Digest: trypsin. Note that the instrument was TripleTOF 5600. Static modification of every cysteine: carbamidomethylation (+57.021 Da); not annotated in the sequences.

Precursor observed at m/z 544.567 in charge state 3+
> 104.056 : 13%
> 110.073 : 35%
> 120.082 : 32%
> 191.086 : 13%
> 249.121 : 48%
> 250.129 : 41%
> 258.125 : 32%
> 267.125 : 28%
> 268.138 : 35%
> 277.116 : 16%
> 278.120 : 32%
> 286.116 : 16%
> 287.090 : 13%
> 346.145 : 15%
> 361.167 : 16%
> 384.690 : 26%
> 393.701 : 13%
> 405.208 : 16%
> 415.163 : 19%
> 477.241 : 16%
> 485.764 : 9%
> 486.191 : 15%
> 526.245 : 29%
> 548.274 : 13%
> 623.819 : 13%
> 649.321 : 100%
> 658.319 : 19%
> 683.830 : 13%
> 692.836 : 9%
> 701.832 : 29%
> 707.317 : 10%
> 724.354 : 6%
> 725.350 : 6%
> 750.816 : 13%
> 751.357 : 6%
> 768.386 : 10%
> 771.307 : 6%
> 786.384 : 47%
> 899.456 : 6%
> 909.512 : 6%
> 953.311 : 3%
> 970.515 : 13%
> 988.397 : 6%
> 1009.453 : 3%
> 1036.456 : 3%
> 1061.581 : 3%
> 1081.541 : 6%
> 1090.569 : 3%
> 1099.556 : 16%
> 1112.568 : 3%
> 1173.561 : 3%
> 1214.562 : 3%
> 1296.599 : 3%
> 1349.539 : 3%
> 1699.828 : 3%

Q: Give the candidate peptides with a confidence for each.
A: MSS[+79.9663]FEALHTATNSR (prob. 95%)

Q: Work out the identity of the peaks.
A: {"y4": 477.241, "y5": 548.274, "y6": 649.321, "y7": 786.384, "y7^2+": 393.701, "y8": 899.456, "y9": 970.515, "y9^2+": 485.764, "y10": 1099.556, "y11^2+": 623.819, "y12^2+": 707.317, "y13^2+": 750.816, "y7-18": 768.386, "y7-18^2+": 384.690, "y10-18": 1081.541, "y12-98^2+": 658.319, "y13-98^2+": 701.832, "a2": 191.086, "Imm-M": 104.056, "Imm-H": 110.073, "Imm-F": 120.082}